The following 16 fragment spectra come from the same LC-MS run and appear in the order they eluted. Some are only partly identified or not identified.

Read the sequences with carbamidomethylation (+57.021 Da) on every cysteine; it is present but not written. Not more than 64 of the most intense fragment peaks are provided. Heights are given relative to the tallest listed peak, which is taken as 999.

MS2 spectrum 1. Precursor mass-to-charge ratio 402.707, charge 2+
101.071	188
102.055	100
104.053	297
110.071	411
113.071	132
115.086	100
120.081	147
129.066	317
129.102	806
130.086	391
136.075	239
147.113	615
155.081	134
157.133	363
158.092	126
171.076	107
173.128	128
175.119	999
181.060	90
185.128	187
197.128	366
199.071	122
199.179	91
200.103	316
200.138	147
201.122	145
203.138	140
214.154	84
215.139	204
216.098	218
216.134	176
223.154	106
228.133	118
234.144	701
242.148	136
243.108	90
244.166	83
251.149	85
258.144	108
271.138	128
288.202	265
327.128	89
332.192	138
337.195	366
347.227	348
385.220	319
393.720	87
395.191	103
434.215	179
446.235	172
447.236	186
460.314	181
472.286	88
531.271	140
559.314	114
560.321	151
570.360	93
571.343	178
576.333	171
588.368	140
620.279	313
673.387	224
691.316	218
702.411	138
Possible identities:
1. LAADMQR, probability 55%
Ions assigned:
101.071	188	immonium Q
102.055	100	?
104.053	297	immonium M
110.071	411	?
113.071	132	?
115.086	100	?
120.081	147	?
129.066	317	?
129.102	806	?
130.086	391	?
136.075	239	?
147.113	615	?
155.081	134	?
157.133	363	a2
158.092	126	y1-17
171.076	107	?
173.128	128	?
175.119	999	y1
181.060	90	?
185.128	187	b2
197.128	366	?
199.071	122	?
199.179	91	?
200.103	316	?
200.138	147	?
201.122	145	?
203.138	140	?
214.154	84	?
215.139	204	?
216.098	218	?
216.134	176	?
223.154	106	?
228.133	118	?
234.144	701	?
242.148	136	?
243.108	90	?
244.166	83	?
251.149	85	?
258.144	108	?
271.138	128	?
288.202	265	?
327.128	89	?
332.192	138	?
337.195	366	?
347.227	348	?
385.220	319	?
393.720	87	?
395.191	103	?
434.215	179	y3
446.235	172	?
447.236	186	?
460.314	181	?
472.286	88	?
531.271	140	?
559.314	114	?
560.321	151	?
570.360	93	?
571.343	178	?
576.333	171	?
588.368	140	?
620.279	313	y5
673.387	224	?
691.316	218	y6
702.411	138	?

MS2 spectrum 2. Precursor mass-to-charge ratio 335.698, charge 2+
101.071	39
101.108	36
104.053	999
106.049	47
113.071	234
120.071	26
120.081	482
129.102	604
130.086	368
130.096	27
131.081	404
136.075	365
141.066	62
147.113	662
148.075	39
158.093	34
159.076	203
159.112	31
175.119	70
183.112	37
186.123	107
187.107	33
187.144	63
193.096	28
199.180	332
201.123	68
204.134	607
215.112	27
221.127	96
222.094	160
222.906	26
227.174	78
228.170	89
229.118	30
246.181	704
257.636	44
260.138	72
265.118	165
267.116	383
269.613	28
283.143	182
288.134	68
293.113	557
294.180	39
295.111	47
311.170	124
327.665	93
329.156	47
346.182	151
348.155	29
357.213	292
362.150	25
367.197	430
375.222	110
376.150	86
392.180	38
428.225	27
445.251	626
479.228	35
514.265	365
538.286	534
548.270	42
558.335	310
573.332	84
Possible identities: no confident match

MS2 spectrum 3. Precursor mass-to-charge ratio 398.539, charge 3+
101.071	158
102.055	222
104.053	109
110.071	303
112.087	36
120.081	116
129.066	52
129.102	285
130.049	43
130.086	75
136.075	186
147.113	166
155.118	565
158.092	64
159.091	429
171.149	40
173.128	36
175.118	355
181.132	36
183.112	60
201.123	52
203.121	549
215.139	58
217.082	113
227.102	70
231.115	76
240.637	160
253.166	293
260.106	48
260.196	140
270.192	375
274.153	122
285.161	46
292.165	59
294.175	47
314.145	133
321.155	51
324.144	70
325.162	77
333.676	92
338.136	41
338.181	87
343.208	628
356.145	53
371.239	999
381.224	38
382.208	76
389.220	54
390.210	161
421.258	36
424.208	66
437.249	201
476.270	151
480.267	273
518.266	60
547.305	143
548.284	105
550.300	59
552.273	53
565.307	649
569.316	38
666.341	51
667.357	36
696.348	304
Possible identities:
1. KYPEEASELK, probability 90%
Molecular formula: C53H84N12O19 | Monoisotopic mass: 1192.5976 Da
Ions assigned:
101.071	158	?
102.055	222	immonium E
104.053	109	?
110.071	303	?
112.087	36	?
120.081	116	?
129.066	52	?
129.102	285	y1-18
130.049	43	?
130.086	75	y1-17
136.075	186	immonium Y
147.113	166	y1
155.118	565	?
158.092	64	?
159.091	429	?
171.149	40	?
173.128	36	?
175.118	355	?
181.132	36	?
183.112	60	?
201.123	52	?
203.121	549	?
215.139	58	?
217.082	113	?
227.102	70	?
231.115	76	?
240.637	160	?
253.166	293	?
260.106	48	?
260.196	140	y2
270.192	375	?
274.153	122	y5^2
285.161	46	?
292.165	59	b2
294.175	47	?
314.145	133	?
321.155	51	?
324.144	70	?
325.162	77	?
333.676	92	?
338.136	41	?
338.181	87	?
343.208	628	?
356.145	53	?
371.239	999	?
381.224	38	?
382.208	76	?
389.220	54	b3
390.210	161	?
421.258	36	?
424.208	66	?
437.249	201	?
476.270	151	y4
480.267	273	?
518.266	60	b4
547.305	143	y5
548.284	105	?
550.300	59	?
552.273	53	?
565.307	649	?
569.316	38	?
666.341	51	?
667.357	36	?
696.348	304	?

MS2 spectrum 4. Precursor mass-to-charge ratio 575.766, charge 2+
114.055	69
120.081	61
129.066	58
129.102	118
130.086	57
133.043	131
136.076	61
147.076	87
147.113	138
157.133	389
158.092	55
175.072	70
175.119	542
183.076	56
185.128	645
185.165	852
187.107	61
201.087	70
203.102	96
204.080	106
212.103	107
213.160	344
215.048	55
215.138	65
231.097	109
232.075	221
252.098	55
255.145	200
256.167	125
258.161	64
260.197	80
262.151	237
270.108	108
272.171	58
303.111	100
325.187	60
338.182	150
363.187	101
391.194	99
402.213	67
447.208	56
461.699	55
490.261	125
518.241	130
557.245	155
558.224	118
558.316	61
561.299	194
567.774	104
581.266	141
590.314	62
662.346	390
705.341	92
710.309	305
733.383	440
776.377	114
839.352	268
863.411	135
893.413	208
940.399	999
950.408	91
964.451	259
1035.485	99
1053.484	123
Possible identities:
1. [Acetyl]-ASSSADNLTDK, probability 90%
Molecular formula: C45H75N13O22 | Monoisotopic mass: 1149.5150 Da
Ions assigned:
114.055	69	b1
120.081	61	?
129.066	58	?
129.102	118	y1-18
130.086	57	y1-17
133.043	131	?
136.076	61	?
147.076	87	?
147.113	138	y1
157.133	389	?
158.092	55	?
175.072	70	?
175.119	542	?
183.076	56	b2-18
185.128	645	?
185.165	852	?
187.107	61	?
201.087	70	b2
203.102	96	?
204.080	106	?
212.103	107	?
213.160	344	?
215.048	55	?
215.138	65	?
231.097	109	?
232.075	221	?
252.098	55	?
255.145	200	?
256.167	125	?
258.161	64	?
260.197	80	?
262.151	237	?
270.108	108	b3-18
272.171	58	?
303.111	100	?
325.187	60	?
338.182	150	?
363.187	101	y3
391.194	99	?
402.213	67	?
447.208	56	?
461.699	55	?
490.261	125	?
518.241	130	?
557.245	155	?
558.224	118	?
558.316	61	?
561.299	194	?
567.774	104	?
581.266	141	?
590.314	62	y5
662.346	390	?
705.341	92	y6
710.309	305	?
733.383	440	?
776.377	114	y7
839.352	268	?
863.411	135	y8
893.413	208	?
940.399	999	?
950.408	91	?
964.451	259	?
1035.485	99	?
1053.484	123	?
Probably co-isolated: LAACATAVESR [z=2] - 175.119 -> y1, 185.128 -> b2, 256.167 -> b3, 262.151 -> y2, 391.194 -> y3, 490.261 -> y4, 561.299 -> y5, 662.346 -> y6, 733.383 -> y7, 893.413 -> y8, 964.451 -> y9, 1035.485 -> y10

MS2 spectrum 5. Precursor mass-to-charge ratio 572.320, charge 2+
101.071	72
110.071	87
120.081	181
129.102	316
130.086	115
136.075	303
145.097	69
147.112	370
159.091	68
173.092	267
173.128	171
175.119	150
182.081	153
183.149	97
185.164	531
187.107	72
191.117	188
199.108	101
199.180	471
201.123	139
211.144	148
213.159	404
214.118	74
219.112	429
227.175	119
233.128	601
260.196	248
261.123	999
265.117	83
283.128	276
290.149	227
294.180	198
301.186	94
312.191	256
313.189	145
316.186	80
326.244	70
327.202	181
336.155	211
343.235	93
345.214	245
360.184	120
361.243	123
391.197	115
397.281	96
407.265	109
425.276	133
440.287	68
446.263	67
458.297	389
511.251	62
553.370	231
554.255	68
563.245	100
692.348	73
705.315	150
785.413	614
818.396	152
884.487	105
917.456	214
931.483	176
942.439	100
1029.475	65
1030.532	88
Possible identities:
1. IVILNSNNEK, probability 75%
Ions assigned:
101.071	72	?
110.071	87	?
120.081	181	?
129.102	316	y1-18
130.086	115	y1-17
136.075	303	?
145.097	69	?
147.112	370	y1
159.091	68	?
173.092	267	?
173.128	171	?
175.119	150	?
182.081	153	?
183.149	97	?
185.164	531	a2
187.107	72	?
191.117	188	?
199.108	101	?
199.180	471	?
201.123	139	?
211.144	148	?
213.159	404	b2
214.118	74	?
219.112	429	?
227.175	119	?
233.128	601	?
260.196	248	?
261.123	999	?
265.117	83	?
283.128	276	?
290.149	227	?
294.180	198	?
301.186	94	?
312.191	256	?
313.189	145	?
316.186	80	?
326.244	70	b3
327.202	181	?
336.155	211	?
343.235	93	?
345.214	245	?
360.184	120	?
361.243	123	?
391.197	115	?
397.281	96	?
407.265	109	?
425.276	133	?
440.287	68	?
446.263	67	?
458.297	389	?
511.251	62	?
553.370	231	b5
554.255	68	?
563.245	100	?
692.348	73	?
705.315	150	y6
785.413	614	?
818.396	152	y7
884.487	105	?
917.456	214	?
931.483	176	y8
942.439	100	?
1029.475	65	?
1030.532	88	?

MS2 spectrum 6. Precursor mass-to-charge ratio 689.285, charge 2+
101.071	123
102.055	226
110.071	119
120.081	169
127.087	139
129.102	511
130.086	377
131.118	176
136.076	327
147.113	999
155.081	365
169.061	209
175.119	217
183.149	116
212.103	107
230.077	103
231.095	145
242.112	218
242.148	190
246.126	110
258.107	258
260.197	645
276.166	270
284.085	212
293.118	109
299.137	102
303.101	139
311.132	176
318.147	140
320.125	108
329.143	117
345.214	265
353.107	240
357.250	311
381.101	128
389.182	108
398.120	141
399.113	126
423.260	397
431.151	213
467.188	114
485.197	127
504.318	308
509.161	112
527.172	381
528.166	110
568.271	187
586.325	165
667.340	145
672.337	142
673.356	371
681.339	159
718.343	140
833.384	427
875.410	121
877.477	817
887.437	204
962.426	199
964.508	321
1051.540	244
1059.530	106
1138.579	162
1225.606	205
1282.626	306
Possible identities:
1. EGDNECSYYLK, probability 99%
Molecular formula: C58H84N14O23S | Monoisotopic mass: 1376.5554 Da
Ions assigned:
101.071	123	?
102.055	226	a1
110.071	119	?
120.081	169	?
127.087	139	?
129.102	511	y1-18
130.086	377	y1-17
131.118	176	?
136.076	327	immonium Y
147.113	999	y1
155.081	365	?
169.061	209	b2-18
175.119	217	?
183.149	116	?
212.103	107	?
230.077	103	?
231.095	145	?
242.112	218	?
242.148	190	?
246.126	110	?
258.107	258	?
260.197	645	y2
276.166	270	?
284.085	212	b3-18
293.118	109	?
299.137	102	?
303.101	139	?
311.132	176	?
318.147	140	?
320.125	108	?
329.143	117	?
345.214	265	?
353.107	240	?
357.250	311	?
381.101	128	?
389.182	108	?
398.120	141	?
399.113	126	b4-17
423.260	397	y3
431.151	213	?
467.188	114	?
485.197	127	?
504.318	308	?
509.161	112	?
527.172	381	b5-18
528.166	110	?
568.271	187	?
586.325	165	y4
667.340	145	?
672.337	142	?
673.356	371	y5
681.339	159	?
718.343	140	?
833.384	427	y6
875.410	121	?
877.477	817	?
887.437	204	?
962.426	199	y7
964.508	321	?
1051.540	244	?
1059.530	106	?
1138.579	162	?
1225.606	205	?
1282.626	306	?

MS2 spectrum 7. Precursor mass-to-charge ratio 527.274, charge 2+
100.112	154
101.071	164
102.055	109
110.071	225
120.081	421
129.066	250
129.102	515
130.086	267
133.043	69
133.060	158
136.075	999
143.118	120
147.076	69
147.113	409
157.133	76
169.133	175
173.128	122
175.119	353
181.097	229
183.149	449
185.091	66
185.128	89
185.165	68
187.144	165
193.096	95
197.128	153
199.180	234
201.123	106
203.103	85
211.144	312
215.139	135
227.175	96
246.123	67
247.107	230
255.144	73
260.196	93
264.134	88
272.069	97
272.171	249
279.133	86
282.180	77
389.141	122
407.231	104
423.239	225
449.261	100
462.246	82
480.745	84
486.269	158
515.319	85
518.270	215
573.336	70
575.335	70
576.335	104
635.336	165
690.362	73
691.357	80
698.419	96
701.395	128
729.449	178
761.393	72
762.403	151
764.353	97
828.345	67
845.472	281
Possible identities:
1. QYNLQM[Oxidation]LK, probability 99%
Molecular formula: C46H76N12O14S | Monoisotopic mass: 1052.5325 Da
Ions assigned:
100.112	154	?
101.071	164	a1
102.055	109	?
110.071	225	?
120.081	421	?
129.066	250	?
129.102	515	y1-18
130.086	267	y1-17
133.043	69	?
133.060	158	?
136.075	999	immonium Y
143.118	120	?
147.076	69	?
147.113	409	y1
157.133	76	?
169.133	175	?
173.128	122	?
175.119	353	?
181.097	229	?
183.149	449	?
185.091	66	?
185.128	89	?
185.165	68	?
187.144	165	?
193.096	95	?
197.128	153	?
199.180	234	?
201.123	106	?
203.103	85	?
211.144	312	?
215.139	135	?
227.175	96	?
246.123	67	?
247.107	230	?
255.144	73	?
260.196	93	y2
264.134	88	a2
272.069	97	?
272.171	249	?
279.133	86	?
282.180	77	?
389.141	122	b3-17
407.231	104	y3
423.239	225	?
449.261	100	?
462.246	82	?
480.745	84	?
486.269	158	?
515.319	85	?
518.270	215	precursor-18^2
573.336	70	?
575.335	70	?
576.335	104	?
635.336	165	?
690.362	73	?
691.357	80	?
698.419	96	y6-64
701.395	128	?
729.449	178	?
761.393	72	?
762.403	151	y6
764.353	97	?
828.345	67	?
845.472	281	?

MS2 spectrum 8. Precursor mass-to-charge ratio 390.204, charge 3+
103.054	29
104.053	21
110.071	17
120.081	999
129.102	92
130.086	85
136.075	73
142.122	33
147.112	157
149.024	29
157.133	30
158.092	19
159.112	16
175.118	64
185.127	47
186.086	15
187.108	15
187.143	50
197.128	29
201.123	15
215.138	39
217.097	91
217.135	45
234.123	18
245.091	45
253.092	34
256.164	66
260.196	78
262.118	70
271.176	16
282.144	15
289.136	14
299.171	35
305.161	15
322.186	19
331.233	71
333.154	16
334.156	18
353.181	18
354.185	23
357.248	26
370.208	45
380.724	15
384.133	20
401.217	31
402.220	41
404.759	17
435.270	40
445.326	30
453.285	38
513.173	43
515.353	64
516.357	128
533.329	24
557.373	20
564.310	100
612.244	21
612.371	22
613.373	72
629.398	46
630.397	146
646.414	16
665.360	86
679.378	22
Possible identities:
1. DHMEVLSPIK, probability 90%
Molecular formula: C51H85N13O16S | Monoisotopic mass: 1167.5958 Da
Ions assigned:
103.054	29	?
104.053	21	immonium M
110.071	17	immonium H
120.081	999	?
129.102	92	y1-18
130.086	85	y1-17
136.075	73	?
142.122	33	?
147.112	157	y1
149.024	29	?
157.133	30	?
158.092	19	?
159.112	16	?
175.118	64	?
185.127	47	?
186.086	15	?
187.108	15	?
187.143	50	?
197.128	29	?
201.123	15	?
215.138	39	?
217.097	91	?
217.135	45	?
234.123	18	?
245.091	45	?
253.092	34	b2
256.164	66	?
260.196	78	y2
262.118	70	?
271.176	16	?
282.144	15	?
289.136	14	?
299.171	35	?
305.161	15	?
322.186	19	?
331.233	71	?
333.154	16	?
334.156	18	?
353.181	18	?
354.185	23	?
357.248	26	y3
370.208	45	?
380.724	15	?
384.133	20	b3
401.217	31	?
402.220	41	?
404.759	17	?
435.270	40	?
445.326	30	?
453.285	38	?
513.173	43	b4
515.353	64	?
516.357	128	?
533.329	24	?
557.373	20	?
564.310	100	?
612.244	21	b5
612.371	22	?
613.373	72	?
629.398	46	?
630.397	146	?
646.414	16	?
665.360	86	?
679.378	22	?
Probably co-isolated: FNALAIK [z=2] - 262.118 -> b2, 331.233 -> y3, 333.154 -> b3, 515.353 -> y5, 629.398 -> y6

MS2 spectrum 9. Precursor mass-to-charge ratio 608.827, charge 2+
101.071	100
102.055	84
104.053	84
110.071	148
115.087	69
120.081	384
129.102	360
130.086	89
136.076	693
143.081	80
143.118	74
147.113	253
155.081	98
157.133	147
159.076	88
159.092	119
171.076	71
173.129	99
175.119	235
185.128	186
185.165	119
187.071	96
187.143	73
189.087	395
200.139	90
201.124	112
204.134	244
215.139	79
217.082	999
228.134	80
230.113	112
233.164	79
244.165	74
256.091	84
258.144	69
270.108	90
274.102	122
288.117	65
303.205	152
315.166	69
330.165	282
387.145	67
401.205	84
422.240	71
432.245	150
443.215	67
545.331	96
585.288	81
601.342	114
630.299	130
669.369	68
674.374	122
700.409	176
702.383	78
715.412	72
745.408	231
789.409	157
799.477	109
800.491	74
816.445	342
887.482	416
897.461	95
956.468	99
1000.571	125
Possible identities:
1. SEIAAAEIEVGK, probability 99%
Molecular formula: C52H89N13O20 | Monoisotopic mass: 1215.6347 Da
Ions assigned:
101.071	100	?
102.055	84	immonium E
104.053	84	?
110.071	148	?
115.087	69	?
120.081	384	?
129.102	360	y1-18
130.086	89	y1-17
136.076	693	?
143.081	80	?
143.118	74	?
147.113	253	y1
155.081	98	?
157.133	147	?
159.076	88	?
159.092	119	?
171.076	71	?
173.129	99	?
175.119	235	?
185.128	186	?
185.165	119	?
187.071	96	?
187.143	73	?
189.087	395	a2
200.139	90	?
201.124	112	?
204.134	244	y2
215.139	79	?
217.082	999	b2
228.134	80	?
230.113	112	?
233.164	79	?
244.165	74	?
256.091	84	?
258.144	69	?
270.108	90	?
274.102	122	?
288.117	65	?
303.205	152	y3
315.166	69	?
330.165	282	b3
387.145	67	?
401.205	84	b4
422.240	71	?
432.245	150	y4
443.215	67	AEIE internal
545.331	96	y5
585.288	81	?
601.342	114	?
630.299	130	?
669.369	68	?
674.374	122	y6
700.409	176	?
702.383	78	?
715.412	72	?
745.408	231	y7
789.409	157	?
799.477	109	?
800.491	74	?
816.445	342	y8
887.482	416	y9
897.461	95	?
956.468	99	?
1000.571	125	y10

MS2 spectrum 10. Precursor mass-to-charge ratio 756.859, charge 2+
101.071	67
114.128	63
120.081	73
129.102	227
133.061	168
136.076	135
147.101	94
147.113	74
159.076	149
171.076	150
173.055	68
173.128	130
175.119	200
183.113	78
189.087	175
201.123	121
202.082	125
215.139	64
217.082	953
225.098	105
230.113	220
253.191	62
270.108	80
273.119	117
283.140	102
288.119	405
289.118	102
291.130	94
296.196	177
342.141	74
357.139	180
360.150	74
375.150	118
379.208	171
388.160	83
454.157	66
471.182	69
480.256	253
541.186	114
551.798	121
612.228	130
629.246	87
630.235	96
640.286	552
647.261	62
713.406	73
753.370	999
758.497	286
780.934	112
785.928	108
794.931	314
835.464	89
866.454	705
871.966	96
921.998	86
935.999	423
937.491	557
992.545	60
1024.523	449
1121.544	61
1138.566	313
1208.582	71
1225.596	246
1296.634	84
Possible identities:
1. TDASNSAILCTGFR, probability 99%
Molecular formula: C62H101N19O23S | Monoisotopic mass: 1511.7038 Da
Ions assigned:
101.071	67	?
114.128	63	?
120.081	73	immonium F
129.102	227	?
133.061	168	?
136.076	135	?
147.101	94	?
147.113	74	?
159.076	149	AS internal
171.076	150	?
173.055	68	?
173.128	130	?
175.119	200	y1
183.113	78	?
189.087	175	a2
201.123	121	?
202.082	125	SN internal
215.139	64	?
217.082	953	b2
225.098	105	?
230.113	220	?
253.191	62	?
270.108	80	b3-18
273.119	117	ASN internal
283.140	102	?
288.119	405	b3
289.118	102	?
291.130	94	?
296.196	177	?
342.141	74	?
357.139	180	b4-18
360.150	74	ASNS internal
375.150	118	b4
379.208	171	y3
388.160	83	?
454.157	66	?
471.182	69	b5-18
480.256	253	y4
541.186	114	?
551.798	121	?
612.228	130	?
629.246	87	b7-18
630.235	96	b7-17
640.286	552	y5
647.261	62	b7
713.406	73	?
753.370	999	y6
758.497	286	?
780.934	112	?
785.928	108	?
794.931	314	?
835.464	89	?
866.454	705	y7
871.966	96	?
921.998	86	?
935.999	423	?
937.491	557	y8
992.545	60	?
1024.523	449	y9
1121.544	61	y10-17
1138.566	313	y10
1208.582	71	y11-17
1225.596	246	y11
1296.634	84	y12

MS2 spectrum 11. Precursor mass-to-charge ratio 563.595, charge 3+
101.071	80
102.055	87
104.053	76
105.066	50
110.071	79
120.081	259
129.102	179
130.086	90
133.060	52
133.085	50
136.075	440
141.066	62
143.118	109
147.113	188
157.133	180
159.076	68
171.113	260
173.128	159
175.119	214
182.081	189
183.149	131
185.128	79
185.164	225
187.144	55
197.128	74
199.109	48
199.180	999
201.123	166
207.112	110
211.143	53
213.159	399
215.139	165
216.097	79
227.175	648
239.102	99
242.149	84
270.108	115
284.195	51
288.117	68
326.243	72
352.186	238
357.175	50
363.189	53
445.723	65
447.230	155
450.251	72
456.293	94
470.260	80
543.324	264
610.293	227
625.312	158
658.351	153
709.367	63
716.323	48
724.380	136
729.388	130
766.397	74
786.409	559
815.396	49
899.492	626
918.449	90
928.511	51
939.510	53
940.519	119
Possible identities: unknown

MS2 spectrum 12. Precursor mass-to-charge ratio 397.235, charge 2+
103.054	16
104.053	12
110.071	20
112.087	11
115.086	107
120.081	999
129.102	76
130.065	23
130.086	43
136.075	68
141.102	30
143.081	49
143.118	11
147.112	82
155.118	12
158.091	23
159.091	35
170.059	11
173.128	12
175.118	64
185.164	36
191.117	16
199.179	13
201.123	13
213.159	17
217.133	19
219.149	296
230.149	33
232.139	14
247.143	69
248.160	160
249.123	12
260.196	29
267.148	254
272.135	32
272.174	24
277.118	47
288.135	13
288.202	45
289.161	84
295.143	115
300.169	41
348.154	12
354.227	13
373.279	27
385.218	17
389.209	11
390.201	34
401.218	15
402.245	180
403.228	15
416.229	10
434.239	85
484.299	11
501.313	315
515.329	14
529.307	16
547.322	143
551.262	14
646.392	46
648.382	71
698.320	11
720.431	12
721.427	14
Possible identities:
1. AYNALLK via the M+1 peak, probability 35%
Ions assigned:
103.054	16	?
104.053	12	?
110.071	20	?
112.087	11	?
115.086	107	?
120.081	999	?
129.102	76	y1-18
130.065	23	?
130.086	43	y1-17
136.075	68	immonium Y
141.102	30	?
143.081	49	?
143.118	11	?
147.112	82	y1
155.118	12	?
158.091	23	?
159.091	35	?
170.059	11	?
173.128	12	?
175.118	64	?
185.164	36	?
191.117	16	?
199.179	13	?
201.123	13	?
213.159	17	?
217.133	19	?
219.149	296	?
230.149	33	?
232.139	14	?
247.143	69	?
248.160	160	?
249.123	12	?
260.196	29	y2
267.148	254	?
272.135	32	?
272.174	24	?
277.118	47	?
288.135	13	?
288.202	45	?
289.161	84	?
295.143	115	?
300.169	41	?
348.154	12	?
354.227	13	?
373.279	27	y3
385.218	17	?
389.209	11	?
390.201	34	?
401.218	15	?
402.245	180	?
403.228	15	?
416.229	10	?
434.239	85	?
484.299	11	?
501.313	315	?
515.329	14	?
529.307	16	?
547.322	143	?
551.262	14	?
646.392	46	?
648.382	71	?
698.320	11	?
720.431	12	?
721.427	14	y6
Probably co-isolated: FFVIGGR [z=2] - 175.118 -> y1, 232.139 -> y2, 289.161 -> y3, 295.143 -> b2, 402.245 -> y4, 501.313 -> y5, 648.382 -> y6

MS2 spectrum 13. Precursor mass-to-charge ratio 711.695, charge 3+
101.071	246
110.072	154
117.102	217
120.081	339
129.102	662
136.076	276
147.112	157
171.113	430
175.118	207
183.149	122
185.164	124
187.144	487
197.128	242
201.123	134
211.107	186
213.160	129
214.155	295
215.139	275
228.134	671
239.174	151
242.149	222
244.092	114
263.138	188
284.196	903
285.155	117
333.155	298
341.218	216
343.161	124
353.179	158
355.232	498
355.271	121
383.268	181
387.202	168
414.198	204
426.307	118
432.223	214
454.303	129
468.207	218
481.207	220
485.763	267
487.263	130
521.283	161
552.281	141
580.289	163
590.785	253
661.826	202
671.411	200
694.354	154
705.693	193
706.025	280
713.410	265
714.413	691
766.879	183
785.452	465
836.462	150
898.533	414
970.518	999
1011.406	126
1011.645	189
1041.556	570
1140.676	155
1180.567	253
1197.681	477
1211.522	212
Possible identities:
1. QLQDVQVYGEHGYAVTVAR, probability 90%
Molecular formula: C94H145N27O30 | Monoisotopic mass: 2132.0651 Da
Ions assigned:
101.071	246	a1
110.072	154	immonium H
117.102	217	?
120.081	339	?
129.102	662	?
136.076	276	immonium Y
147.112	157	?
171.113	430	?
175.118	207	y1
183.149	122	?
185.164	124	?
187.144	487	?
197.128	242	?
201.123	134	?
211.107	186	?
213.160	129	?
214.155	295	a2
215.139	275	?
228.134	671	?
239.174	151	?
242.149	222	b2
244.092	114	?
263.138	188	?
284.196	903	?
285.155	117	?
333.155	298	?
341.218	216	?
343.161	124	?
353.179	158	b3-17
355.232	498	?
355.271	121	?
383.268	181	?
387.202	168	?
414.198	204	?
426.307	118	?
432.223	214	?
454.303	129	?
468.207	218	b4-17
481.207	220	?
485.763	267	?
487.263	130	y9^2
521.283	161	?
552.281	141	?
580.289	163	y11^2
590.785	253	?
661.826	202	y12^2
671.411	200	?
694.354	154	b6-18
705.693	193	precursor-18^3
706.025	280	precursor-17^3
713.410	265	?
714.413	691	?
766.879	183	y14-17^2
785.452	465	?
836.462	150	y8
898.533	414	?
970.518	999	?
1011.406	126	?
1011.645	189	?
1041.556	570	?
1140.676	155	?
1180.567	253	?
1197.681	477	?
1211.522	212	?

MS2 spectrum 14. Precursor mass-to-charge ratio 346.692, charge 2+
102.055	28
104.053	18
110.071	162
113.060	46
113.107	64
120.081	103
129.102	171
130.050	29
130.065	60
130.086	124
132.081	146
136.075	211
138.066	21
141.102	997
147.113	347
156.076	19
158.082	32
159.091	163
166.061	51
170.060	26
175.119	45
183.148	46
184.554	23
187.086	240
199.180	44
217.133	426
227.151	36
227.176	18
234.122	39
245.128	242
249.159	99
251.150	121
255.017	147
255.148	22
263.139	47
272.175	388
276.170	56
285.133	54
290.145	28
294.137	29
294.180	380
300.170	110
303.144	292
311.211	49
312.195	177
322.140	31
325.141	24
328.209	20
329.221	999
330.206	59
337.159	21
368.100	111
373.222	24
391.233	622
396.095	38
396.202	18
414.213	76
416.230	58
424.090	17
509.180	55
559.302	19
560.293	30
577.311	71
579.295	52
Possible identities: unidentified

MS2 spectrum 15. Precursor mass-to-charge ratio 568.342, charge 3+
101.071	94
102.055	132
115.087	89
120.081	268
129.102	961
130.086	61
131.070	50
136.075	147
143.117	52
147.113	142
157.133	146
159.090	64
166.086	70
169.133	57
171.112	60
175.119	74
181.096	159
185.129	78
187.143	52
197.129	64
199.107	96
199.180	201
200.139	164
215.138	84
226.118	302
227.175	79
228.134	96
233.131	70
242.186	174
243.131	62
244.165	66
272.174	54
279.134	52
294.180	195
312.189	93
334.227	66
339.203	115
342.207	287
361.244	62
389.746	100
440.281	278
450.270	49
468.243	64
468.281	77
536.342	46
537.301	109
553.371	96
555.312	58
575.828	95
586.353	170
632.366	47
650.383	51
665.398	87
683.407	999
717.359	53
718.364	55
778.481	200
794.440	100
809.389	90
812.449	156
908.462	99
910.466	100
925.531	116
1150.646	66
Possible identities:
1. LKPTLPQIEPPQTLK, probability 99%
Molecular formula: C79H135N19O22 | Monoisotopic mass: 1702.0029 Da
Ions assigned:
101.071	94	immonium Q
102.055	132	immonium E
115.087	89	?
120.081	268	?
129.102	961	y1-18
130.086	61	y1-17
131.070	50	?
136.075	147	?
143.117	52	?
147.113	142	y1
157.133	146	?
159.090	64	?
166.086	70	?
169.133	57	?
171.112	60	?
175.119	74	?
181.096	159	?
185.129	78	?
187.143	52	?
197.129	64	?
199.107	96	?
199.180	201	?
200.139	164	?
215.138	84	?
226.118	302	?
227.175	79	?
228.134	96	?
233.131	70	?
242.186	174	b2
243.131	62	?
244.165	66	?
272.174	54	?
279.134	52	?
294.180	195	PTL-18 internal
312.189	93	PTL internal
334.227	66	?
339.203	115	LPQ internal
342.207	287	y6^2
361.244	62	y3
389.746	100	b7^2
440.281	278	b4
450.270	49	?
468.243	64	PQIE internal
468.281	77	?
536.342	46	b5-17
537.301	109	PTLPQ internal
553.371	96	b5
555.312	58	?
575.828	95	y10^2
586.353	170	y5
632.366	47	y11^2
650.383	51	PTLPQI internal
665.398	87	y6-18
683.407	999	y6
717.359	53	?
718.364	55	?
778.481	200	b7
794.440	100	y7-18
809.389	90	?
812.449	156	y7
908.462	99	?
910.466	100	?
925.531	116	y8
1150.646	66	y10

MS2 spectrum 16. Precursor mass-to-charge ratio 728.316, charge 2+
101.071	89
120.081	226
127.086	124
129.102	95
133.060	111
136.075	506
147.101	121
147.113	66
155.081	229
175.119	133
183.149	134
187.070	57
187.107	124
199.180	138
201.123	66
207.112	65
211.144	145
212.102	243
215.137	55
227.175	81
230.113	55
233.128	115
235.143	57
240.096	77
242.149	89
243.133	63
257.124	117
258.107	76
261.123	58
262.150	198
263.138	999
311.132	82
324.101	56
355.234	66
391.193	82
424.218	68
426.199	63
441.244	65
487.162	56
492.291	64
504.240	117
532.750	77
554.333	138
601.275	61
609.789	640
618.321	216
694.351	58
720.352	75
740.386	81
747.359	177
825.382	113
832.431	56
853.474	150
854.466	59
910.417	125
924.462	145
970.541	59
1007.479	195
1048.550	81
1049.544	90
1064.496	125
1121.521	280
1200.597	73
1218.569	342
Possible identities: unknown

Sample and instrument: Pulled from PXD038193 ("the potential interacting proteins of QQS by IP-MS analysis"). Organism of origin: Arabidopsis thaliana. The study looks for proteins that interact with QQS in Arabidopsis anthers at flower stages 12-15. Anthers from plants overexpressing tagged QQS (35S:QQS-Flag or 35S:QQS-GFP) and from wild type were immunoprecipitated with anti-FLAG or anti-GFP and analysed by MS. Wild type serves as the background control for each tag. Anthers at flower stages 12-15 were collected; proteins were immunoprecipitated via the FLAG or GFP tag and analysed by LC-MS/MS on an LTQ instrument. Sample details: material: anthers; time: flower stage 12-15; genotype: QQS overexpression (35S:QQS-GFP); extract: anti-GFP immunoprecipitation. Proteins were subjected to digestion with trypsin. The measurements used LTQ as the mass spectrometer and HCD for fragmentation.